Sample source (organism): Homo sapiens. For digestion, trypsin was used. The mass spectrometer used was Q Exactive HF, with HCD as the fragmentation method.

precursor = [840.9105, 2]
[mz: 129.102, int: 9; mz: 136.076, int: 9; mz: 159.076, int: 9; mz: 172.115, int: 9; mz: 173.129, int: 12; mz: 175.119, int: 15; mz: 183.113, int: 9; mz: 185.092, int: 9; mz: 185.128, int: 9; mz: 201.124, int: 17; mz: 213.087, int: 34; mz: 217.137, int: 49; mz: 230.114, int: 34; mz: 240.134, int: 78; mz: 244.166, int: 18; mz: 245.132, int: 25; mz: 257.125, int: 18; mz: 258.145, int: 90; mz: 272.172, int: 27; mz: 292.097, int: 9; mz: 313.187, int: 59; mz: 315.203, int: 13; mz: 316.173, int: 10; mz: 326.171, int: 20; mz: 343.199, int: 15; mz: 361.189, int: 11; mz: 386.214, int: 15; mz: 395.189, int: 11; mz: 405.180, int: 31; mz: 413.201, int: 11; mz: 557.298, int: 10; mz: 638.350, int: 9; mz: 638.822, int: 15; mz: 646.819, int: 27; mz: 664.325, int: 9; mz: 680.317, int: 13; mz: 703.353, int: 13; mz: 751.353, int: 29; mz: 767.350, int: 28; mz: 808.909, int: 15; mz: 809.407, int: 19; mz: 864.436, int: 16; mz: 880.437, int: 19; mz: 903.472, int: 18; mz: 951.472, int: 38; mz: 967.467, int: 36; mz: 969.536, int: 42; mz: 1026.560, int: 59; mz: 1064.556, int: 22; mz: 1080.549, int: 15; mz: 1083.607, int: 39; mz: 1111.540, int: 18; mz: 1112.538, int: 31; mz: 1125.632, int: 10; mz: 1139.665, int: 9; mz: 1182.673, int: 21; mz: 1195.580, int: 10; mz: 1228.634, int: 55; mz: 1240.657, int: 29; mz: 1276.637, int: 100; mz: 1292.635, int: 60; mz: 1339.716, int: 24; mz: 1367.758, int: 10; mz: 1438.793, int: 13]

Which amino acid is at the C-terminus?
Arginine [R].

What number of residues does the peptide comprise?
Number of residues: 15.

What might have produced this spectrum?
#1 LSGMPDLSLSFM[Oxidation]NPR | 0.90
#2 LSGM[Oxidation]PDLSLSFMNPR | 0.05
Positional isomers that this scan does not fully resolve.

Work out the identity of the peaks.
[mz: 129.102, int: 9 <unknown>; mz: 136.076, int: 9 <unknown>; mz: 159.076, int: 9 <unknown>; mz: 172.115, int: 9 <unknown>; mz: 173.129, int: 12 <a2>; mz: 175.119, int: 15 <y1>; mz: 183.113, int: 9 <b2-H2O>; mz: 185.092, int: 9 <unknown>; mz: 185.128, int: 9 <unknown>; mz: 201.124, int: 17 <b2>; mz: 213.087, int: 34 <unknown>; mz: 217.137, int: 49 <unknown>; mz: 230.114, int: 34 <unknown>; mz: 240.134, int: 78 <b3-H2O>; mz: 244.166, int: 18 <unknown>; mz: 245.132, int: 25 <unknown>; mz: 257.125, int: 18 <unknown>; mz: 258.145, int: 90 <b3>; mz: 272.172, int: 27 <y2>; mz: 292.097, int: 9 <unknown>; mz: 313.187, int: 59 <unknown>; mz: 315.203, int: 13 <unknown>; mz: 316.173, int: 10 <unknown>; mz: 326.171, int: 20 <internal PDL>; mz: 343.199, int: 15 <unknown>; mz: 361.189, int: 11 <unknown>; mz: 386.214, int: 15 <y3>; mz: 395.189, int: 11 <unknown>; mz: 405.180, int: 31 <unknown>; mz: 413.201, int: 11 <internal PDLS>; mz: 557.298, int: 10 <unknown>; mz: 638.350, int: 9 <unknown>; mz: 638.822, int: 15 <unknown>; mz: 646.819, int: 27 <y11^2>; mz: 664.325, int: 9 <unknown>; mz: 680.317, int: 13 <y5>; mz: 703.353, int: 13 <y6-CH4SO>; mz: 751.353, int: 29 <unknown>; mz: 767.350, int: 28 <y6>; mz: 808.909, int: 15 <precursor-CH4SO^2>; mz: 809.407, int: 19 <precursor-CH4SO^2 iso1>; mz: 864.436, int: 16 <unknown>; mz: 880.437, int: 19 <y7>; mz: 903.472, int: 18 <y8-CH4SO>; mz: 951.472, int: 38 <unknown>; mz: 967.467, int: 36 <y8>; mz: 969.536, int: 42 <unknown>; mz: 1026.560, int: 59 <unknown>; mz: 1064.556, int: 22 <unknown>; mz: 1080.549, int: 15 <y9>; mz: 1083.607, int: 39 <unknown>; mz: 1111.540, int: 18 <unknown>; mz: 1112.538, int: 31 <unknown>; mz: 1125.632, int: 10 <unknown>; mz: 1139.665, int: 9 <unknown>; mz: 1182.673, int: 21 <unknown>; mz: 1195.580, int: 10 <y10>; mz: 1228.634, int: 55 <y11-CH4SO>; mz: 1240.657, int: 29 <unknown>; mz: 1276.637, int: 100 <unknown>; mz: 1292.635, int: 60 <y11>; mz: 1339.716, int: 24 <unknown>; mz: 1367.758, int: 10 <unknown>; mz: 1438.793, int: 13 <unknown>]

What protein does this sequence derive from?
AP-3 complex subunit mu-1 (AP3M1, Q9Y2T2), residues 212 to 226.